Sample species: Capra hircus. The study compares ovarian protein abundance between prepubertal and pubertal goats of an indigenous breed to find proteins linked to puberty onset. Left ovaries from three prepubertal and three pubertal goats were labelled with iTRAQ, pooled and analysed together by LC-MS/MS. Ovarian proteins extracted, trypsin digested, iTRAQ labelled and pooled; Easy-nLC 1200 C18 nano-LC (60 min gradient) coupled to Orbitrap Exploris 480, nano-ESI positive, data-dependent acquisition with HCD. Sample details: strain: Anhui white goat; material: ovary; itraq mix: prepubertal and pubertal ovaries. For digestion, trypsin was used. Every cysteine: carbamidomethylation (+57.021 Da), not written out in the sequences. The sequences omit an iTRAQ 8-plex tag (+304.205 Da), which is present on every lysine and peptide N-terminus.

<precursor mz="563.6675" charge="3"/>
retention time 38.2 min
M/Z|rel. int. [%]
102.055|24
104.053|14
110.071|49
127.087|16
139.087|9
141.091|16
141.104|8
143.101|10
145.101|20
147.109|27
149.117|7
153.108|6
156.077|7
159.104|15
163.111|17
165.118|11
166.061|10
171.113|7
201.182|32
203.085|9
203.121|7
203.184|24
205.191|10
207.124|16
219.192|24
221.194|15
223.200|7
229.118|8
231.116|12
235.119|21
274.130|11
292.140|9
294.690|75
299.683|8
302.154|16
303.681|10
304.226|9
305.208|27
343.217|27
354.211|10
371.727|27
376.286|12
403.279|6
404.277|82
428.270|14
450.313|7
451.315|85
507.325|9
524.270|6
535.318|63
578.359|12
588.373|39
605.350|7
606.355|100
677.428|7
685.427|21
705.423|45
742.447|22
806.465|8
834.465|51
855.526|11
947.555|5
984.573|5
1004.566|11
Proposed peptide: VMAVELGPHK (prob. 99%)
Chemical formula: C62[13C]14H129N19[15N]2O19S
Theoretical neutral mass: 1687.9905 Da
Mass error: -5.8 ppm
Backbone bonds with an ion: 9 of 9
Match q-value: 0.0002
Order not fixed by the main ion series: none
Assigned peaks:
| m/z | ion |
|---|---|
| 102.055 | immonium E |
| 104.053 | immonium M |
| 110.071 | immonium H |
| 171.113 | int(AV) |
| 203.085 | int(MA) |
| 207.124 | int(PH-CO) |
| 229.118 | int(VE) |
| 235.119 | int(PH) |
| 292.140 | int(GPH) |
| 294.690 | y2++ |
| 305.208 | whole tag |
| 343.217 | y3++ |
| 371.727 | y4++ |
| 376.286 | a1 |
| 404.277 | b1 |
| 428.270 | y5++ |
| 451.315 | y1 |
| 507.325 | a2 |
| 535.318 | b2 |
| 578.359 | a3 |
| 588.373 | y2 |
| 606.355 | b3 |
| 677.428 | a4 |
| 685.427 | y3 |
| 705.423 | b4 |
| 742.447 | y4 |
| 806.465 | a5 |
| 834.465 | b5 |
| 855.526 | y5 |
| 947.555 | b6 |
| 984.573 | y6 |
| 1004.566 | b7 |